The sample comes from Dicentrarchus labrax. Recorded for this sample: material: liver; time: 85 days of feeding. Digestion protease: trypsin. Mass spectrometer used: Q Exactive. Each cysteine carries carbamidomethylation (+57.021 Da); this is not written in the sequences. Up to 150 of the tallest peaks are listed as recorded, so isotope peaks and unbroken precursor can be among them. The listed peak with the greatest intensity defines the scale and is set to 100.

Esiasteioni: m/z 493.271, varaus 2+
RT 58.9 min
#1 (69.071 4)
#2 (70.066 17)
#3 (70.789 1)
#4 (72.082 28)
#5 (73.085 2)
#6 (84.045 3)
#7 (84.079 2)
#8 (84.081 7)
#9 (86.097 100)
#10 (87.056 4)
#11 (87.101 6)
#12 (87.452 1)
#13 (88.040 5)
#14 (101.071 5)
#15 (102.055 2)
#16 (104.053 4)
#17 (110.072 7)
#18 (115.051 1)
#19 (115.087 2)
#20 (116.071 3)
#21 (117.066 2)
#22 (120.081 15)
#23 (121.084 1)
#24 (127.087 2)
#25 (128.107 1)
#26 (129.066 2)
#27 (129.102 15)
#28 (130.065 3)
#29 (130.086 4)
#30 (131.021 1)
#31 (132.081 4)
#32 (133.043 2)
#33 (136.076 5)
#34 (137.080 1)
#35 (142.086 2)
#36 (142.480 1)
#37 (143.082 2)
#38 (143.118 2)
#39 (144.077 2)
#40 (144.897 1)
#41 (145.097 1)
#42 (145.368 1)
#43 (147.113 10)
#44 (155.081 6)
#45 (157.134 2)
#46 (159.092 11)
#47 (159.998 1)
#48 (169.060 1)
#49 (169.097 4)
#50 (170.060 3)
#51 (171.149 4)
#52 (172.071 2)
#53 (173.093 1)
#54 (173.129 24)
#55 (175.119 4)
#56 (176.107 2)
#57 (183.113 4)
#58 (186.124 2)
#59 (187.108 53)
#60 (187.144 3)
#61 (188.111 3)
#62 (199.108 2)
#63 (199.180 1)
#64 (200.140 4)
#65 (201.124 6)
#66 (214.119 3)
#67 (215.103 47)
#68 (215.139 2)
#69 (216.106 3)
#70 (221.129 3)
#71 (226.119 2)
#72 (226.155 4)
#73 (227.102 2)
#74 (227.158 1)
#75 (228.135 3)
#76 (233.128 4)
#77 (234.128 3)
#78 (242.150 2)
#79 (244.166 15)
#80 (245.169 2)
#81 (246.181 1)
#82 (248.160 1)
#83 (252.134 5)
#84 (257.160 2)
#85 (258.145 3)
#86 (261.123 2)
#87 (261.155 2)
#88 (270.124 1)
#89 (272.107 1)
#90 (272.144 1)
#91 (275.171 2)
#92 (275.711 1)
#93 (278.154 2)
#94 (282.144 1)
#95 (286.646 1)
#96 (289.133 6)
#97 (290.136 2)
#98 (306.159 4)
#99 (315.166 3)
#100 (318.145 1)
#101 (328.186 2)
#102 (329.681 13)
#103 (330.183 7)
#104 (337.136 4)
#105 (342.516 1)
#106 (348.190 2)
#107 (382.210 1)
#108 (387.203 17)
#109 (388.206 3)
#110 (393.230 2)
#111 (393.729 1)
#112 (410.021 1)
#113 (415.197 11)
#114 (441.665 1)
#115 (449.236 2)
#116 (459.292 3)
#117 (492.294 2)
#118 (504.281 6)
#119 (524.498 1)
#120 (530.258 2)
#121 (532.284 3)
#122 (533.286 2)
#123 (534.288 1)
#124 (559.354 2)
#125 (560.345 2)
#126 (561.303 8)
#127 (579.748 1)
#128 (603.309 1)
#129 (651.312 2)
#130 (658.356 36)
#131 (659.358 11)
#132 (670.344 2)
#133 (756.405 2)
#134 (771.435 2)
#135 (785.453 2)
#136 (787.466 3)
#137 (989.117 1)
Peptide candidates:
1. DVIPGPYPK (99%)
Formula: C47H72N10O13
Monoisotopic mass: 984.5280 Da
Matched intensity: 61%
Cleavages seen: 6 of 8
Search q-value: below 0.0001
Measured neutral mass: 984.527 Da
Residues the ladder does not order: D1-V2, P6-Y7
Assigned peaks:
147.11 y1
244.17 y2
504.28 y4
561.30 y5
658.36 y6
329.68 y6(2+)
771.44 y7
215.10 b2
328.19 b3
129.10 y1-18
130.09 y1-17
226.16 y2-18
88.04 a1
187.11 a2
127.09 int(PG-28)
155.08 int(PG)
233.13 int(PY-28)
252.13 int(PGP)
261.12 int(PY)
318.15 int(GPY)
415.20 int(PGPY)
70.07 imm(P)
72.08 imm(V)
84.08 imm(K-17)
86.10 imm(L/I)
136.08 imm(Y)
73.09 imm(V)+i
87.10 imm(L/I)+i
137.08 imm(Y)+i
188.11 a2+i
216.11 b2+i
227.16 y2-18+i
245.17 y2+i
330.18 y6(2+)+i
659.36 y6+i